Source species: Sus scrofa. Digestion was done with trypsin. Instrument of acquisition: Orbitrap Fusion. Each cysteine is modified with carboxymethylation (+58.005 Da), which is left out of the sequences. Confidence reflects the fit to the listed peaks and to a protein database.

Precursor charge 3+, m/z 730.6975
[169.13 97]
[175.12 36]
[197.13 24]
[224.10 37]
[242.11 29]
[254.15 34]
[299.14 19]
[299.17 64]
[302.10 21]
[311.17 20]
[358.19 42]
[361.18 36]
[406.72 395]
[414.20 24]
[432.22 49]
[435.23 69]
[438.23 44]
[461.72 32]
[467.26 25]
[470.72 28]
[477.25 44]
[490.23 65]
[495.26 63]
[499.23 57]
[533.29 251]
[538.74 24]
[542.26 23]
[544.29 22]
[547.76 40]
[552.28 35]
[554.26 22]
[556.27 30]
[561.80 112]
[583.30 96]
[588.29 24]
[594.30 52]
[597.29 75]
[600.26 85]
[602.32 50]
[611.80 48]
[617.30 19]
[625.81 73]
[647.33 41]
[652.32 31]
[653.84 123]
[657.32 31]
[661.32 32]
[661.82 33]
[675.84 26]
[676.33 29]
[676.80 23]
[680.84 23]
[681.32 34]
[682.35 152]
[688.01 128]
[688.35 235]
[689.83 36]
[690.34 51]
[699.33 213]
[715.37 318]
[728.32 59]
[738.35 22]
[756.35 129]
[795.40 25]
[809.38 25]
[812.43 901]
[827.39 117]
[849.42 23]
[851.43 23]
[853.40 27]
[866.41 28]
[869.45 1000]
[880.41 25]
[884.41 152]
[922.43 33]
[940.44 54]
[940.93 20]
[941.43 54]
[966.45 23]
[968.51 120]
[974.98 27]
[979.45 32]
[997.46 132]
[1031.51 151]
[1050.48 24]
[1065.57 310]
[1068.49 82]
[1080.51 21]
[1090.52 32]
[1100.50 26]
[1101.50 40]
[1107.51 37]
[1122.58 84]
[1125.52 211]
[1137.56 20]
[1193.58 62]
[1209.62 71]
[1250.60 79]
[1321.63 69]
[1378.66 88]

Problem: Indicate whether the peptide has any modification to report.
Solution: Yes, the peptide has oxidation on P3 and oxidation on P18.

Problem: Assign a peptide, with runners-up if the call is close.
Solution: GAP[Oxidation]GKDGEVGPSGPVGPP[Oxidation]GLAGER
Match confidence: 0.90
Not ruled out: none

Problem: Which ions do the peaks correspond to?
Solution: 175.12 y_1 | 361.18 y_3 | 432.22 y_4 | 602.32 y_6 | 715.37 y_7 | 358.19 y_7^2+ | 812.43 y_8 | 406.72 y_8^2+ | 869.45 y_9 | 435.23 y_9^2+ | 968.51 y_10 | 1065.57 y_11 | 533.29 y_11^2+ | 1122.58 y_12 | 561.80 y_12^2+ | 1209.62 y_13 | 653.84 y_14^2+ | 682.35 y_15^2+ | 974.98 y_21^2+ | 1031.51 y_22^2+ | 688.01 y_22^3+ | 242.11 b_3 | 299.14 b_4 | 542.26 b_6 | 728.32 b_8 | 827.39 b_9 | 414.20 b_9^2+ | 884.41 b_10 | 1068.49 b_12 | 1125.52 b_13 | 1321.63 b_15 | 661.32 b_15^2+ | 1378.66 b_16 | 689.83 b_16^2+ | 795.40 y_8-NH3 | 851.43 y_9-H2O | 224.10 b_3-H2O | 809.38 b_9-H2O | 866.41 b_10-H2O | 1050.48 b_12-H2O | 1107.51 b_13-H2O | 554.26 b_13-H2O^2+ | 652.32 b_15-H2O^2+ | 681.32 b_16-NH3^2+ | 169.13 PV-CO internal | 197.13 PV internal | 254.15 VGP internal | 299.17 P[Oxidation]GK internal | 302.10 DGE internal | 311.17 GPVG internal | 438.23 PSGPV internal | 495.26 PSGPVG internal | 600.26 P[Oxidation]GKDGE internal | 661.82 b_15^2+ isotope | 688.35 y_22^3+ isotope | 690.34 b_16^2+ isotope